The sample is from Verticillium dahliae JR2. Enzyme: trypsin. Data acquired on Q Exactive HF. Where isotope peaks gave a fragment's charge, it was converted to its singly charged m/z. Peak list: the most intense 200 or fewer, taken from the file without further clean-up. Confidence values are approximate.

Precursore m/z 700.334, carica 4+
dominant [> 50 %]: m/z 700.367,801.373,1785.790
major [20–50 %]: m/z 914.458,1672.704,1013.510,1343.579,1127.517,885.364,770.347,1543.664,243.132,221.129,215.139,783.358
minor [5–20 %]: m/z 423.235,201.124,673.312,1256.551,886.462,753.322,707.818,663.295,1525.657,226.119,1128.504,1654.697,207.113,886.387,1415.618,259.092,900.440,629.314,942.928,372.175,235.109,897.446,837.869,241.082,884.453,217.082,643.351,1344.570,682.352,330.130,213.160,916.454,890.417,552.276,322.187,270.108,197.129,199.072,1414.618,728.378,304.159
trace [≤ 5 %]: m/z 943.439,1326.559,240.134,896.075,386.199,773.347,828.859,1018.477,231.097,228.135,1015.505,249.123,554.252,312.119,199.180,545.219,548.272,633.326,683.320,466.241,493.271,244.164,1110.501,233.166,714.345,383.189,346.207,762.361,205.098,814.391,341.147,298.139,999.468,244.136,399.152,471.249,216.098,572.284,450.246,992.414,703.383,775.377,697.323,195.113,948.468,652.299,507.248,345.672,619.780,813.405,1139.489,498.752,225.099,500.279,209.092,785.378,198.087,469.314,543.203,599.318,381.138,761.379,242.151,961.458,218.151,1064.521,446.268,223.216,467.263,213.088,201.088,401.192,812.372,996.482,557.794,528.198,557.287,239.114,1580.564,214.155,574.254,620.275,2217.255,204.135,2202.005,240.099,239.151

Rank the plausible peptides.
LSDDNKQIVIEEASENKDW[+31.9898]ETFR (prob. 0.90)

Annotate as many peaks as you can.
322.187 y2, 423.235 y3, 552.276 y4, 770.347 y5, 885.364 y6, 1127.517 y8, 1256.551 y9, 1343.579 y10, 1414.618 y11, 707.818 y11++, 1543.664 y12, 1672.704 y13, 1785.790 y14, 942.928 y15++, 999.468 y16++, 201.124 b2, 545.219 b5, 673.312 b6, 801.373 b7, 401.192 b7++, 914.458 b8, 728.378 b13++, 753.322 y5-NH3, 619.780 y9-H2O++, 1326.559 y10-NH3, 663.295 y10-H2O++, 1525.657 y12-H2O, 1654.697 y13-H2O, 298.139 b3-H2O, 528.198 b5-NH3, 783.358 b7-H2O, 498.752 b9-NH3++, 948.468 b17-H2O++, 886.462 a8, 199.072 int. SE-H2O, 201.088 int. EA, 213.088 int. ET-H2O, 213.160 int. IV, 214.155 int. QI-CO, 215.139 int. IE-CO, 217.082 int. SE, 221.129 int. TF-CO, 231.097 int. ET, 241.082 int. EE-H2O, 242.151 int. QI, 243.132 int. IE, 249.123 int. TF, 259.092 int. EE, 312.119 int. EEA-H2O, 330.130 int. EEA, 372.175 int. IEE, 469.314 int. KQIV, 244.136 int. IE M+1

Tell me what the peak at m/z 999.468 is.
m/z 999.468 is assigned as y16++, that is, the last 16 residues (IVIEEASENKDWETFR), charge 2+.

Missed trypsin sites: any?
After K6 and K17; 2 in total.